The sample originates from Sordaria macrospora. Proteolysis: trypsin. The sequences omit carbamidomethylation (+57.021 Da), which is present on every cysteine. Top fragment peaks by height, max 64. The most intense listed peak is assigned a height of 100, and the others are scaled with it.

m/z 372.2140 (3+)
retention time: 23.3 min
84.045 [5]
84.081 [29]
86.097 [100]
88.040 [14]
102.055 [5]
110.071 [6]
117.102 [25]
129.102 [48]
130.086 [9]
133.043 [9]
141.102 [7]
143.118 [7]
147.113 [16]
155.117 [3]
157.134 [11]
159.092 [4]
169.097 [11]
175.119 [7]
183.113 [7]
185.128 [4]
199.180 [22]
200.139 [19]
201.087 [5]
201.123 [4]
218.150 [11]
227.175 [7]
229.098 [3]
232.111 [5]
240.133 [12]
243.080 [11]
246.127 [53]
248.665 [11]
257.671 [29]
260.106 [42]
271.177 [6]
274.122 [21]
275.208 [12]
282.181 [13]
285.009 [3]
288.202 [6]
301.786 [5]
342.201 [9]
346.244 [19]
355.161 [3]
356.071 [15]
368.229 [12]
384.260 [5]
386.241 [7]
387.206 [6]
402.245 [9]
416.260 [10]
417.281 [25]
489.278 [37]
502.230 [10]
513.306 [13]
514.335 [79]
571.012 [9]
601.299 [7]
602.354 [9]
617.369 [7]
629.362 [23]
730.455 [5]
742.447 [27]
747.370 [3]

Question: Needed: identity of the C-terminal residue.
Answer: Lysine [K].

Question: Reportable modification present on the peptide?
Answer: No.

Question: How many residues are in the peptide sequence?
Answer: Length: 10 residues.

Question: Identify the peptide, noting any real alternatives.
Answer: VCLLDPAAKK
Reliability: 0.99

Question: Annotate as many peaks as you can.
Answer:
* 84.081 = immonium K-NH3
* 86.097 = immonium L/I
* 88.040 = immonium D
* 129.102 = y1-H2O
* 130.086 = y1-NH3
* 133.043 = immonium C(cam)
* 141.102 = int(PA-CO)
* 147.113 = y1
* 169.097 = int(PA)
* 199.180 = int(LL-CO)
* 227.175 = int(LL)
* 232.111 = a2
* 240.133 = int(PAA)
* 246.127 = int(CL-CO)
* 257.671 = y5^2
* 260.106 = b2
* 271.177 = int(AAK)
* 274.122 = int(CL)
* 275.208 = y2
* 342.201 = int(LLD)
* 346.244 = y3
* 355.161 = int(DPAA)
* 368.229 = int(PAAK)
* 387.206 = int(CLL)
* 417.281 = y4
* 502.230 = int(CLLD)
* 514.335 = y5
* 601.299 = b5
* 629.362 = y6
* 742.447 = y7
Further peaks fit a co-eluting peptide: KALAEISNLR [z=3] - y1 175.119, b2 200.139, y2 288.202, b4 384.260, y3 402.245, y4 489.278, b5 513.306